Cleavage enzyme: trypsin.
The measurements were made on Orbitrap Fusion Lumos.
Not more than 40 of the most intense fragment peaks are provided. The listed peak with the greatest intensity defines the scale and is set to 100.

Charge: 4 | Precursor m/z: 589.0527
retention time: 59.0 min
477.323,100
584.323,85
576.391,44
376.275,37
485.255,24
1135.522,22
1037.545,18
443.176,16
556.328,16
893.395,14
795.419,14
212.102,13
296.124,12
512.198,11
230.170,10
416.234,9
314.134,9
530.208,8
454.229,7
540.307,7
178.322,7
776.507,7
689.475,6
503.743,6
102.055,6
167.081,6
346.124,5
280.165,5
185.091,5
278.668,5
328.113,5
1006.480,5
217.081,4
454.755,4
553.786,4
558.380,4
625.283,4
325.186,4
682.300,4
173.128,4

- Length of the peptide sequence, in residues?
  Its length is 17 residues.

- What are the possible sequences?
    (+229.16)-ADS(+79.97)VPNLEPSEESLVTK(+229.16) (99%)

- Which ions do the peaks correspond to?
  y2 at 477.32; b4-H3PO4 at 584.32; y3 at 576.39; y1 at 376.28; b3-H3PO4 at 485.26; b8 at 1135.52; b8-H3PO4 at 1037.55; internal-EPSE at 443.18; b6 at 893.40; b6-H3PO4 at 795.42; internal-PN at 212.10; internal-EPS-H2O at 296.12; cleaved tag at 230.17; b2 at 416.23; internal-EPS at 314.13; internal-PSEES at 530.21; internal-PNLE at 454.23; y5 at 776.51; y4 at 689.48; imm(E) at 102.06; internal-PS-H2O at 167.08; internal-SEE at 346.12; internal-PS at 185.09; internal-SEE-H2O at 328.11; b7 at 1006.48; internal-SE at 217.08; y3-H2O at 558.38; internal-PNL at 325.19; b4 at 682.30

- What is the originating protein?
  Endoplasmic reticulum junction formation protein lunapark (Lnpk, Q7TQ95), residues 409 to 425.

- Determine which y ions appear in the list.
  y1, y2, y3, y4 and y5.

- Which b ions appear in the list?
  b2, b4, b6, b7 and b8.